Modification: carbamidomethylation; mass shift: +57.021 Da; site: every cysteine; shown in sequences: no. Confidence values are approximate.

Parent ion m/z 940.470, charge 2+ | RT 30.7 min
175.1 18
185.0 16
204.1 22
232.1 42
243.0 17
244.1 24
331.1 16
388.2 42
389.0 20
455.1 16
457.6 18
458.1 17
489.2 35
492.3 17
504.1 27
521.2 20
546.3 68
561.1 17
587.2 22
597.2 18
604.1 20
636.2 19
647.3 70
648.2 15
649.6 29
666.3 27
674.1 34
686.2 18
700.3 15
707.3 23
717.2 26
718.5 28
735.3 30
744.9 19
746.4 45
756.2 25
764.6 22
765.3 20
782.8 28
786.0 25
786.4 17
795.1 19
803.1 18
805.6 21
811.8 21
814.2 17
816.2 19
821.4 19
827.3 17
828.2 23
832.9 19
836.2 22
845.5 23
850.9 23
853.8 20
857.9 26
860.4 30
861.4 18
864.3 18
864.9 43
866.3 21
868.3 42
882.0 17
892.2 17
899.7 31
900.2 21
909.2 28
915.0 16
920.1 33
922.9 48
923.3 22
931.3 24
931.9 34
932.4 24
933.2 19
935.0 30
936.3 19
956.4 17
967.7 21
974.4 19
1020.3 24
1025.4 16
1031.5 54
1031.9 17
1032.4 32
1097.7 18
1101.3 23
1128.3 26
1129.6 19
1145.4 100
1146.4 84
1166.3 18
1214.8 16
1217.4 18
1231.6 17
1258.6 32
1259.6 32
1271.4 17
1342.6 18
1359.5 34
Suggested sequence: VGSYNTLNGNNVTGTGVGR
Chance of being right: 0.99
Close rivals: none
PTMs: none; Molecular formula: C77H126N26O29; Monoisotopic mass: 1878.9184 Da; Intensity explained: 36%; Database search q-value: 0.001; Order not shown by the fragments: V1-S3, Y4-N5
Fragment annotation: 175.1 y_1+ | 232.1 y_2+ | 331.1 y_3+ | 388.2 y_4+ | 489.2 y_5+ | 546.3 y_6+ | 647.3 y_7+ | 746.4 y_8+ | 860.4 y_9+ | 974.4 y_10+ | 1031.5 y_11+ | 1145.4 y_12+ | 1258.6 y_13+ | 1359.5 y_14+ | 244.1 b_3+ | 521.2 b_5+ | 735.3 b_7+ | 956.4 y_10-H2O+ | 504.1 b_5-NH3+ | 707.3 a_7+ | 821.4 a_8+ | 931.9 parent-H2O++ | 648.2 y_7+ 13C | 861.4 y_9+ 13C | 1146.4 y_12+ 13C

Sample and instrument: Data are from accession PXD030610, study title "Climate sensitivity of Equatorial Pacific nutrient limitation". 100–120 l seawater filtered on 3 µm and 0.2 µm filters; SDS/HEPES extraction, magnetic bead (SP3) cleanup, trypsin digestion; C18 nanoLC, 100-min gradient, Orbitrap Fusion DDA with ion-trap MS/MS; label-free spectral counting. Experimental condition: organism: marine plankton community; material: filtered near-surface seawater particles. Protein cleavage by trypsin. Recorded on Orbitrap Fusion. Fragments were measured at unit resolution, so match them within 0.5 m/z.